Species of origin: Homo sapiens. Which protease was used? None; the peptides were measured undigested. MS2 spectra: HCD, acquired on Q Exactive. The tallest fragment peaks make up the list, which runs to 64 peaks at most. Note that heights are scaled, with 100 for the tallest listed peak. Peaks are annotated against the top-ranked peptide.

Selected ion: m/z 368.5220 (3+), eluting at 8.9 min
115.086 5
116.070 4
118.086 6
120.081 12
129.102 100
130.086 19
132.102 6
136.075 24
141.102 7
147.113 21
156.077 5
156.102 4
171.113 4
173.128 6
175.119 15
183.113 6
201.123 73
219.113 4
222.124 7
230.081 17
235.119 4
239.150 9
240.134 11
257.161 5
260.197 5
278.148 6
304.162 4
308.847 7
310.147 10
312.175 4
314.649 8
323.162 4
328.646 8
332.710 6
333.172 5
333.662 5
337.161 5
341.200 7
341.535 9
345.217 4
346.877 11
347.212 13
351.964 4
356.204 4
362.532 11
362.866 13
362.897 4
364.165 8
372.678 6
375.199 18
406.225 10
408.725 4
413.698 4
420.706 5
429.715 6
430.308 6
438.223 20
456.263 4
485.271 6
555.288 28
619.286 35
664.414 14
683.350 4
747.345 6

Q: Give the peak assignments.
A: 175.12 y1, 201.12 a2, 278.15 y5-CH4SO++, 304.16 y2, 310.15 y5++, 375.20 y3, 406.23 y7-CH4SO++, 429.72 y7-NH3++, 438.22 y7++, 485.27 b4, 555.29 y5-CH4SO, 619.29 y5, 683.35 y6-CH4SO, 747.35 y6

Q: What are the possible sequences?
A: DLKQPM[Oxidation]AER (confident, 99%)